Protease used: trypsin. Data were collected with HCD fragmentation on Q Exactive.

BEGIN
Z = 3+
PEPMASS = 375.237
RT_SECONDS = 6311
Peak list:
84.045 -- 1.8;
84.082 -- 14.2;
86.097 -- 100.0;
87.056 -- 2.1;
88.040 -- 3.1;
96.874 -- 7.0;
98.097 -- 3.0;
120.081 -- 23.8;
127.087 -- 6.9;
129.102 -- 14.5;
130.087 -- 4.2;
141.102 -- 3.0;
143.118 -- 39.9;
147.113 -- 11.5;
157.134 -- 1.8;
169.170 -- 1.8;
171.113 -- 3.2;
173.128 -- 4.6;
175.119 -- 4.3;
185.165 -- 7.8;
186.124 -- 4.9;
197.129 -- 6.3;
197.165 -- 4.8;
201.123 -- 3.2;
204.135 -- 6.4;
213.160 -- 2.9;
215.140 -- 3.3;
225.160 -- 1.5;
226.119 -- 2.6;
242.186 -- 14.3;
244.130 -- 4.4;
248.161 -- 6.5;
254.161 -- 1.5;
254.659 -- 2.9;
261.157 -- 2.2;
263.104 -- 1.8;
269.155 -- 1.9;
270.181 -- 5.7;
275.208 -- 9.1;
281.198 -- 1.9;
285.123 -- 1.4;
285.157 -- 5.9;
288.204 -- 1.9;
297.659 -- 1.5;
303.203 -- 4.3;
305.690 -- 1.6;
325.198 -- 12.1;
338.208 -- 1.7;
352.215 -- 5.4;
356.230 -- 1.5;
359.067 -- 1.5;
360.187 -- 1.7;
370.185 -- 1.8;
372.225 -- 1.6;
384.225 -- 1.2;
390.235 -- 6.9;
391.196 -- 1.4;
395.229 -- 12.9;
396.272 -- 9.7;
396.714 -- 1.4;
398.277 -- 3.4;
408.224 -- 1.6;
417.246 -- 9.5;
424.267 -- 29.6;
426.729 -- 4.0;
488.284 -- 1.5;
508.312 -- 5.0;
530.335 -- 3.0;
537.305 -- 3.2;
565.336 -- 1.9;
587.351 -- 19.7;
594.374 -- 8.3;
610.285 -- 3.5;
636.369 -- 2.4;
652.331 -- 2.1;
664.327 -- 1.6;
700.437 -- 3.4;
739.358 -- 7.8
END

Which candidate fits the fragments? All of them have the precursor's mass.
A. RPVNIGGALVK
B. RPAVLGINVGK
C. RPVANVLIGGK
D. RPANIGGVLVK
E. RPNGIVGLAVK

B = RPAVLGINVGK. How many b and y ions match? 2 for A, 11 for B, 6 for C, 3 for D and 2 for E.

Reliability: confident, 99%
Fragment assignments: 84.08 = immonium K-NH3, 86.10 = immonium L/I, 87.06 = immonium N, 129.10 = y1-H2O+, 130.09 = y1-NH3+, 147.11 = y1+, 186.12 = y2-H2O+, 204.14 = y2+, 254.16 = b2+, 270.18 = int VLG, 285.16 = int GIN, 303.20 = y3+, 325.20 = b3+, 384.23 = int GINV, 396.27 = a4+, 417.25 = y4+, 424.27 = b4+, 530.34 = y5+, 587.35 = y6+, 594.37 = b6+, 700.44 = y7+